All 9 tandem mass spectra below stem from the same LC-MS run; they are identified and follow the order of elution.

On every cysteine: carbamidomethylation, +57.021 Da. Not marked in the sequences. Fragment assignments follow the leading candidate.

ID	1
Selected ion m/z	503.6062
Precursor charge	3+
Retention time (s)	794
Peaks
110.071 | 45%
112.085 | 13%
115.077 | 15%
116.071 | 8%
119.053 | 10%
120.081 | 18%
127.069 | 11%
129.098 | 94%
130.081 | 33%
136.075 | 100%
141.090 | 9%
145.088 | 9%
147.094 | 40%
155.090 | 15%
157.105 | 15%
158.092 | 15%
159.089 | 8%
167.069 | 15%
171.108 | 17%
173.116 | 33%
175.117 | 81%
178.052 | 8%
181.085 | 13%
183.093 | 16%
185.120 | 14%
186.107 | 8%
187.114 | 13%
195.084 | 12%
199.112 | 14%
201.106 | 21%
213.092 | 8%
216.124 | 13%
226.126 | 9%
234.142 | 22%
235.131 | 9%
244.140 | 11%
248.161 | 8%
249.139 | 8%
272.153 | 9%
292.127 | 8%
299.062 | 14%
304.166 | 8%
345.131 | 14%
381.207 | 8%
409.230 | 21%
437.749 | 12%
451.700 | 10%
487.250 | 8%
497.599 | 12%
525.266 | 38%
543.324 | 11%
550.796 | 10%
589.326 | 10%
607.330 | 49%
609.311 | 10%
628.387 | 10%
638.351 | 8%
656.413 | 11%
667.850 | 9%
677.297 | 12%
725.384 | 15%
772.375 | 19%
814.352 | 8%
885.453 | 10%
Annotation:
m/z 175.117: y1
m/z 409.230: y3
m/z 607.330: y5
m/z 304.166: y5^2
m/z 550.796: b9^2
m/z 667.850: b11^2
m/z 158.092: y1-NH3
m/z 589.326: y5-H2O
m/z 609.311: b5-NH3
m/z 772.375: b6-NH3
m/z 885.453: b7-NH3
m/z 497.599: p-H2O^3
m/z 110.071: Imm-H
m/z 112.085: Imm-R-NH3
m/z 136.075: Imm-Y
Candidate peptides:
1. ERRPSYLPTPHR (0.90)
Bond coverage: 3 of 11 | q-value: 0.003 | From protein: Potassium voltage-gated channel subfamily A member 6 (Kcna6, Q61923)

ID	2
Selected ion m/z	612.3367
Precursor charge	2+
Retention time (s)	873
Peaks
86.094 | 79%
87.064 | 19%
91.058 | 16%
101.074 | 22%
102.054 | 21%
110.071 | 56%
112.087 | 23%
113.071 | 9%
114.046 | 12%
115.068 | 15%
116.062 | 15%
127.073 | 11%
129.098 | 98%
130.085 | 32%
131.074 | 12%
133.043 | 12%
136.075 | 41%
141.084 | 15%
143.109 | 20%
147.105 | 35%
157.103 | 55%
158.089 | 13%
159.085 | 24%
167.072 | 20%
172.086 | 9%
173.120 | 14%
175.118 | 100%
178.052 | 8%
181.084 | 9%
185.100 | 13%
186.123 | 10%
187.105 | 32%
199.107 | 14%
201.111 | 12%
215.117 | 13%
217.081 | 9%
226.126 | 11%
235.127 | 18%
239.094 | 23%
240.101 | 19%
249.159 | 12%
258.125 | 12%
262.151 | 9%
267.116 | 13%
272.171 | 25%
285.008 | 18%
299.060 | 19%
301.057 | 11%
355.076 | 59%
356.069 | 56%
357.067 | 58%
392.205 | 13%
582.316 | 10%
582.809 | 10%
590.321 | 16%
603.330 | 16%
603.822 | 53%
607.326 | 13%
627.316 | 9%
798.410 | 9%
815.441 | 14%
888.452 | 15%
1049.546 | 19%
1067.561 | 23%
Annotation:
m/z 175.118: y1
m/z 607.326: y5
m/z 1067.561: y9
m/z 815.441: b7
m/z 1049.546: b9
m/z 392.205: y3-NH3
m/z 798.410: b7-NH3
m/z 603.330: p-H2O^2
m/z 603.822: p-NH3^2
m/z 86.094: Imm-L/I
m/z 110.071: Imm-H
m/z 112.087: Imm-R-NH3
m/z 136.075: Imm-Y
Candidate peptides:
1. RPSYLPTPHR (0.90)
Bond coverage: 4 of 9 | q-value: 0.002 | From protein: Potassium voltage-gated channel subfamily A member 6 (Kcna6, Q61923)

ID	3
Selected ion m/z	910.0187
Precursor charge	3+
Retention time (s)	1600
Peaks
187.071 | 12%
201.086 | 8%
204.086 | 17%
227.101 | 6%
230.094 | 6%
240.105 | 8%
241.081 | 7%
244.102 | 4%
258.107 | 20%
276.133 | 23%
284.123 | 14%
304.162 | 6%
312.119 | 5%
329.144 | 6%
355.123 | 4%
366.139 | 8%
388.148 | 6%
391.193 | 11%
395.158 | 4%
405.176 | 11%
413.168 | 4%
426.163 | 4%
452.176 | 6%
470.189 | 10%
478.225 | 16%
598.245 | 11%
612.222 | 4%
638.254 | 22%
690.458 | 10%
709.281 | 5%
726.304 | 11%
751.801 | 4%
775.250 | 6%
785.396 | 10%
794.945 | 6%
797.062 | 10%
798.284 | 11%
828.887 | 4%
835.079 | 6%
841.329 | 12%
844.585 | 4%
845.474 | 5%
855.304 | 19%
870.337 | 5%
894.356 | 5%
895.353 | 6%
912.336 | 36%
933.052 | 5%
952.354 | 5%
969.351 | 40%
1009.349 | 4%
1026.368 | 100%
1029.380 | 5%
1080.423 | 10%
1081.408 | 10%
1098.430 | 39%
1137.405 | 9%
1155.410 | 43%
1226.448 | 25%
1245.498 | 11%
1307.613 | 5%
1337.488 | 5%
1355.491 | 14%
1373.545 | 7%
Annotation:
m/z 304.162: y2
m/z 391.193: y3
m/z 478.225: y4
m/z 638.254: y5
m/z 798.284: y6
m/z 855.304: y7
m/z 912.336: y8
m/z 969.351: y9
m/z 1026.368: y10
m/z 1155.410: y11
m/z 1226.448: y12
m/z 1355.491: y13
m/z 284.123: b3
m/z 470.189: b5
m/z 598.245: b6
m/z 726.304: b7
m/z 841.329: b8
m/z 1098.430: b11
m/z 1245.498: b12
m/z 1373.545: b13
m/z 1009.349: y10-NH3
m/z 1137.405: y11-H2O
m/z 1337.488: y13-H2O
m/z 452.176: b5-H2O
m/z 709.281: b7-NH3
m/z 894.356: b9-H2O
m/z 952.354: b10-NH3
m/z 1080.423: b11-H2O
m/z 1081.408: b11-NH3
m/z 187.071: internal EG
m/z 201.086: internal EA
m/z 227.101: internal PE
m/z 258.107: internal EQ
m/z 276.133: internal FQ
m/z 329.144: internal QEA
m/z 405.176: internal EFQ
m/z 413.168: internal PEGE
m/z 895.353: b9-H2O+i
Candidate peptides:
1. GPEGEQQDAGEFQEAEGGGGCCSSER (0.99)
Bond coverage: 19 of 25 | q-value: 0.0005 | From protein: Potassium voltage-gated channel subfamily A member 6 (Kcna6, Q61923)

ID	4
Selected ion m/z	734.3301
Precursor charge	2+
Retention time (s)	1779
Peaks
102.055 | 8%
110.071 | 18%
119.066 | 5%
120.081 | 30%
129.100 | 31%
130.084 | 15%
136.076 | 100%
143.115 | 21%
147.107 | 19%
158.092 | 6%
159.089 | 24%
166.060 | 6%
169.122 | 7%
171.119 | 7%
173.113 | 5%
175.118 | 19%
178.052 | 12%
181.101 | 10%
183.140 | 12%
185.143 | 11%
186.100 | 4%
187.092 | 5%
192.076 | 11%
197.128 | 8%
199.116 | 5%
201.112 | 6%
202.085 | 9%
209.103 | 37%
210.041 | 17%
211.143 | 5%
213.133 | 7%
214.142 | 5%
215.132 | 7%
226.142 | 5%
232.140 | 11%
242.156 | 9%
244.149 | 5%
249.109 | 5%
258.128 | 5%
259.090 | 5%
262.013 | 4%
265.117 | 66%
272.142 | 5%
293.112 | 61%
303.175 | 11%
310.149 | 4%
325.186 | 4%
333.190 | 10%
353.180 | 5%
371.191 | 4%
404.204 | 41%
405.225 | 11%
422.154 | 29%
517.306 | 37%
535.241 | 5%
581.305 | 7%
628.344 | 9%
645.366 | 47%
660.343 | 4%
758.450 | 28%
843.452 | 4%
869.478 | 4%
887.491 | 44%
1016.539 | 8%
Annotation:
m/z 333.190: y2
m/z 581.305: y4
m/z 209.103: b2
m/z 310.149: b3
m/z 130.084: y1-NH3
m/z 110.071: Imm-H
m/z 120.081: Imm-F
m/z 159.089: Imm-W
Candidate peptides:
1. AHTM[+15.9949]TDDVTFWK (0.90)
Bond coverage: 4 of 11 | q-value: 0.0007

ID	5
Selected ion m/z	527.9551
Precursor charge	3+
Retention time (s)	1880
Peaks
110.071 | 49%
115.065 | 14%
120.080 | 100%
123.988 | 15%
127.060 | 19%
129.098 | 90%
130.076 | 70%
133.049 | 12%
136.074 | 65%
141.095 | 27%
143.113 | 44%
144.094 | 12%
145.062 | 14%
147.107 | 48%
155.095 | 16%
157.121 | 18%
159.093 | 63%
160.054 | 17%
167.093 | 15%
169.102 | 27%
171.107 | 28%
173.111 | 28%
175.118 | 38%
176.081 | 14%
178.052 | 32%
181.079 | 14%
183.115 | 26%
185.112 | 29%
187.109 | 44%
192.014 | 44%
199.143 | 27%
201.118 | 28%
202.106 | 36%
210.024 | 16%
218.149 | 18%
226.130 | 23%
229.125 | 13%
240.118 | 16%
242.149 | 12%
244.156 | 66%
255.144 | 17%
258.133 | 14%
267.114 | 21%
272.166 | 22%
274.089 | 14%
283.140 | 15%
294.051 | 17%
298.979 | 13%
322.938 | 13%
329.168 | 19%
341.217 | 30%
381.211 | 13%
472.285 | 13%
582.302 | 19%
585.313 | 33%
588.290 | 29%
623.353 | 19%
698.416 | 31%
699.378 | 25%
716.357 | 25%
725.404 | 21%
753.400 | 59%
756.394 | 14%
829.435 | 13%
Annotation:
m/z 187.109: y3^2
m/z 588.290: y5
m/z 716.357: y6
m/z 829.435: y7
m/z 585.313: b4
m/z 753.400: b6
m/z 725.404: a6
m/z 159.093: Imm-W
Candidate peptides:
1. ERIWPALQSQEPK (0.85)
Bond coverage: 5 of 12 | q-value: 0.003 | From protein: Serine/threonine-protein kinase WNK2 (Wnk2, Q3UH66)

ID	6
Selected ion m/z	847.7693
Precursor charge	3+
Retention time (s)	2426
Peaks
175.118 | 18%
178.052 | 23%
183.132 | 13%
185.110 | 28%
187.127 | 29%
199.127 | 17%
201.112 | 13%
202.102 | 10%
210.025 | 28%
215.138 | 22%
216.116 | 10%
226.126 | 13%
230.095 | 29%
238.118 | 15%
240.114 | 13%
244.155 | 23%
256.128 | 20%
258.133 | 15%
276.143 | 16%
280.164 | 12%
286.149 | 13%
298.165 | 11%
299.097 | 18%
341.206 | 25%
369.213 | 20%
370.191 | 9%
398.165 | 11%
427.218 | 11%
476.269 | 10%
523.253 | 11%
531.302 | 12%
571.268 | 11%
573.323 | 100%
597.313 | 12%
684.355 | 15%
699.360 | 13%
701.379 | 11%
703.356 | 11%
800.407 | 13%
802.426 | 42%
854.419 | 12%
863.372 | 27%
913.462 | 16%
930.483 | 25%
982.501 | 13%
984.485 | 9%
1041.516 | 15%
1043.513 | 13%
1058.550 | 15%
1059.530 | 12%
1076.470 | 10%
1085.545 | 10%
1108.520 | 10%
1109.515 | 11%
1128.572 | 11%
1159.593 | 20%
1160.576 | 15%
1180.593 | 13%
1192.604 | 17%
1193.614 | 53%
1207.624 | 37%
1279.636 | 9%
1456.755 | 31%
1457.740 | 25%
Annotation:
m/z 476.269: y4
m/z 573.323: y5
m/z 701.379: y6
m/z 802.426: y7
m/z 930.483: y8
m/z 1058.550: y9
m/z 1159.593: y10
m/z 1456.755: y13
m/z 1128.572: y21^2
m/z 984.485: b10
m/z 1085.545: b11
m/z 684.355: y6-NH3
m/z 913.462: y8-NH3
m/z 1041.516: y9-NH3
m/z 523.253: b6-H2O
m/z 238.118: internal PSA-H2O
m/z 256.128: internal PSA
m/z 369.213: internal LPSA
m/z 427.218: internal PSLE
m/z 571.268: internal PSALSD
Candidate peptides:
1. GDLPSALSDKTPSLTQQTQPSLEK (0.90)
Bond coverage: 10 of 23 | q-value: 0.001 | From protein: Serine/threonine-protein kinase WNK2 (Wnk2, Q3UH66)

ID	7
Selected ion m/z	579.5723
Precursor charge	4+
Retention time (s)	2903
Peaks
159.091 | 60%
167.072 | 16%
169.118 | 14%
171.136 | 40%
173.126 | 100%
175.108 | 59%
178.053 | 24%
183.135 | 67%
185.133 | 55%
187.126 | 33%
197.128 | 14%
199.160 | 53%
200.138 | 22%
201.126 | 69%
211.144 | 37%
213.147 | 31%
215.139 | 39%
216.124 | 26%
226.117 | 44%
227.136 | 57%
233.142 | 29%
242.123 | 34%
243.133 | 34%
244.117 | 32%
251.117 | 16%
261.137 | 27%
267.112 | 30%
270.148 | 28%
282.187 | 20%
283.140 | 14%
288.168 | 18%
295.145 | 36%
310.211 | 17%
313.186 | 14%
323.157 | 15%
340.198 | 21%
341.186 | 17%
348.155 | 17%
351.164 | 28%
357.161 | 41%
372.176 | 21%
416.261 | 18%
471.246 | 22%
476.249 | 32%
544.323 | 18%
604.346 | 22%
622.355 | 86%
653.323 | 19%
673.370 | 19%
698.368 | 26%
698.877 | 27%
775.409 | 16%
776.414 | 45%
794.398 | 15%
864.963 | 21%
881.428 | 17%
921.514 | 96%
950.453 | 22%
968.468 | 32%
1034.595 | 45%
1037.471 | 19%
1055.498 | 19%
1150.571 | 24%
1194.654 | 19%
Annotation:
m/z 622.355: y5
m/z 921.514: y8
m/z 1034.595: y9
m/z 864.963: y15^2
m/z 201.126: b2
m/z 604.346: y5-H2O
m/z 270.148: b3-H2O
m/z 1150.571: b11-H2O
m/z 173.126: a2
m/z 340.198: internal NKP
m/z 348.155: internal PYS
m/z 476.249: internal KPYS
Candidate peptides:
1. LSSSIVHEIDSILGNKPYSKK (0.90)
Bond coverage: 5 of 20 | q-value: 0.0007 | From protein: Voltage-gated potassium channel subunit beta-2 (Kcnab2, P62482)

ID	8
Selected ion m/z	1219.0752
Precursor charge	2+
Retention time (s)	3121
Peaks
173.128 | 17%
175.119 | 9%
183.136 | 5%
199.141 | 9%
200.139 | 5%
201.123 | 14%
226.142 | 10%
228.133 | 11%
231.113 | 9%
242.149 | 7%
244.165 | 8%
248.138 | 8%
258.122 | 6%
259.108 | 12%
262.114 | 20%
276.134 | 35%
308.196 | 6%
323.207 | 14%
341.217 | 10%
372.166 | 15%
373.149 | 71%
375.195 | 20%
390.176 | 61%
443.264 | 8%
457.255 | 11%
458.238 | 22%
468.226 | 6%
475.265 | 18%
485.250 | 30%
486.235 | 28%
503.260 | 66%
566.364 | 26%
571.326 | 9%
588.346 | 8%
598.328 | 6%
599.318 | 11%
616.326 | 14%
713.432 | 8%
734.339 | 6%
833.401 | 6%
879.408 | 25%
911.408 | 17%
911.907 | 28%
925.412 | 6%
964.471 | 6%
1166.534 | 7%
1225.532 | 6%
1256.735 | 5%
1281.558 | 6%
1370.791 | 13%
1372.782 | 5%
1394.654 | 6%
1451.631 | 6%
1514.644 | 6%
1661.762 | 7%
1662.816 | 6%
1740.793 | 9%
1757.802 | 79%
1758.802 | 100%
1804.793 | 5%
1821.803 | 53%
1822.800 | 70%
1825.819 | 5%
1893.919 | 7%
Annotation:
m/z 175.119: y1
m/z 734.339: y5
m/z 1225.532: y9
m/z 1821.803: y14
m/z 911.408: y14^2
m/z 276.134: b2
m/z 390.176: b3
m/z 503.260: b4
m/z 833.401: y6-CH4SO
m/z 1757.802: y14-CH4SO
m/z 879.408: y14-CH4SO^2
m/z 258.122: b2-H2O
m/z 259.108: b2-NH3
m/z 372.166: b3-H2O
m/z 373.149: b3-NH3
m/z 485.250: b4-H2O
m/z 486.235: b4-NH3
m/z 598.328: b5-H2O
m/z 599.318: b5-NH3
m/z 248.138: a2
m/z 475.265: a4
m/z 308.196: internal IPP
m/z 341.217: internal NLI
m/z 468.226: internal PPIC
m/z 911.907: y14^2+i
m/z 1758.802: y14-CH4SO+i
m/z 1822.800: y14+i
Candidate peptides:
1. QFNLIPPICEQAEYHM[+15.9949]FQR (0.90)
Bond coverage: 7 of 18 | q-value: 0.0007 | From protein: Voltage-gated potassium channel subunit beta-2 (Kcnab2, P62482)

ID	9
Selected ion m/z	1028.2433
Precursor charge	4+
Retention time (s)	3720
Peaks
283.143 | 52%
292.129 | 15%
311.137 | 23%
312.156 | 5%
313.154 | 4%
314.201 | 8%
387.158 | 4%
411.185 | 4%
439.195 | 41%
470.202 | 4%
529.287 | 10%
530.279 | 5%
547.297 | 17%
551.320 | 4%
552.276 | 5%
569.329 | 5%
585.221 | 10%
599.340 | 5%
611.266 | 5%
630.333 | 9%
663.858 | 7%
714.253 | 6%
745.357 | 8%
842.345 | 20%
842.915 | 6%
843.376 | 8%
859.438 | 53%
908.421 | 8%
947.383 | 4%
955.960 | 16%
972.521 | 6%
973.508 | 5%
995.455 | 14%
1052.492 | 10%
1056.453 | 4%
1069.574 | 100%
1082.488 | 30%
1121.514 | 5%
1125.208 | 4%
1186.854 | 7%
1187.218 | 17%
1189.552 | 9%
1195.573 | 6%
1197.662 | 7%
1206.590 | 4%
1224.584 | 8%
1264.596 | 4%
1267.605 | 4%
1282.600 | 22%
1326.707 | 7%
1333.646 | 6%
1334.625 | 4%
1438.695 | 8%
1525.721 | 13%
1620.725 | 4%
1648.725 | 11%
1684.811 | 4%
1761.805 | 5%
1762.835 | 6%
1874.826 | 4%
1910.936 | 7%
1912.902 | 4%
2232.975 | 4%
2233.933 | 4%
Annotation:
m/z 547.297: y4
m/z 859.438: y7
m/z 972.521: y8
m/z 1069.574: y9
m/z 1197.662: y10
m/z 599.340: y10^2
m/z 1326.707: y11
m/z 663.858: y11^2
m/z 1684.811: y15
m/z 842.915: y15^2
m/z 955.960: y17^2
m/z 1224.584: y33^3
m/z 311.137: b2
m/z 439.195: b3
m/z 552.276: b4
m/z 529.287: y4-H2O
m/z 745.357: y6-NH3
m/z 283.143: a2
m/z 292.129: internal YQ
Candidate peptides:
1. FYQLGEEALAAFREDEGCLPEGGEDEKPLPSQPFQR (0.90)
Bond coverage: 11 of 35 | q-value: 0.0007 | From protein: Potassium voltage-gated channel subfamily A member 6 (Kcna6, Q61923)

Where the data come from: The sample was taken from Mus musculus. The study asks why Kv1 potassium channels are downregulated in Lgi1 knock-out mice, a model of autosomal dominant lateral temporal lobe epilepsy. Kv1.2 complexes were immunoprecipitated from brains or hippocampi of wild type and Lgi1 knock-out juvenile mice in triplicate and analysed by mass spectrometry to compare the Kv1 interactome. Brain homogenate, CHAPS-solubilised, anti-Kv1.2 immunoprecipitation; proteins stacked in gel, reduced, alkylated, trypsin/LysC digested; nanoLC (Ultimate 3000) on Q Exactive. Sample conditions: extract: anti-Kv1.2 immunoprecipitate (CHAPS-solubilised). The protease here was trypsin. Tandem mass spectra were obtained on Q Exactive.